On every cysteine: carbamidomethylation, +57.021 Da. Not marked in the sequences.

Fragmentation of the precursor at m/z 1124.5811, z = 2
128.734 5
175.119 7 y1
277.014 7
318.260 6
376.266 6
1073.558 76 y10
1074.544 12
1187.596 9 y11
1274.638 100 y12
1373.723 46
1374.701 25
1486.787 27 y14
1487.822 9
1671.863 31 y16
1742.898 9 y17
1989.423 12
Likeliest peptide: SGIFTAGQLVSNPASTEAQTIR, probability 0.90
Modifications: none; Matched intensity: 67%; Bonds covered: 7 of 21; Protein: hypoxia-inducible factor-proline dioxygenase (LOC113498492, A0A7E5W1Z0); Location: 294-315; Taxon: Trichoplusia ni; Observed mass: 2247.148 Da

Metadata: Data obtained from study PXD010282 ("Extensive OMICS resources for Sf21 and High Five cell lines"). Species listed for the study: Spodoptera frugiperda and Trichoplusia ni. The sample: strain: High Five; material: cells; extract: tryptic peptides, high pH reversed-phase prefractionated; method: MaxQuant Andromeda peak list, HCD FTMS. Protein cleavage by trypsin. Where isotope peaks gave a fragment's charge, it was converted to its singly charged m/z.